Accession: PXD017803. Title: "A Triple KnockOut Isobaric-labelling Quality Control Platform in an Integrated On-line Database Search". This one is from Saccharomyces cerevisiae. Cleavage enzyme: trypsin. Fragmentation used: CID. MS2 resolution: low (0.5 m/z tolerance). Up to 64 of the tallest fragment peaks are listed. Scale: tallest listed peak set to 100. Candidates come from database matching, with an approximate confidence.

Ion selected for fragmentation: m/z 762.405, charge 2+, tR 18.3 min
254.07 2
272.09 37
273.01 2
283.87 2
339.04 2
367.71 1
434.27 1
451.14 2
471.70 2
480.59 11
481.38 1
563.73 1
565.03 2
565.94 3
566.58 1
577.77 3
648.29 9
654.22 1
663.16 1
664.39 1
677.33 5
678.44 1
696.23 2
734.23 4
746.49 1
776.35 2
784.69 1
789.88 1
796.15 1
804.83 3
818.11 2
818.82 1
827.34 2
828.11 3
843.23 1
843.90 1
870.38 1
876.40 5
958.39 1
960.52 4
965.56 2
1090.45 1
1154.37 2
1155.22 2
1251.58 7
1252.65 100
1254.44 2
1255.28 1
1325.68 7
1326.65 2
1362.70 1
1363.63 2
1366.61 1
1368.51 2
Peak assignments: 272.09 [y2 +PR], 876.40 [y8], 648.29 [b3 +(itraq8)-EVD], 1252.65 [b9], 677.33 [a4]
Hits:
- (itraq8)-EVDGIFTADPR, 0.85
- none of these, 0.15
Mods: an iTRAQ 8-plex tag on the N-terminus | Chemical formula: C60[13C]7H106N17[15N]O22 | Monoisotopic mass: 1522.7934 Da | Share of listed intensity explained: 59% | Bond coverage: 2 of 10 | Organism: Saccharomyces cerevisiae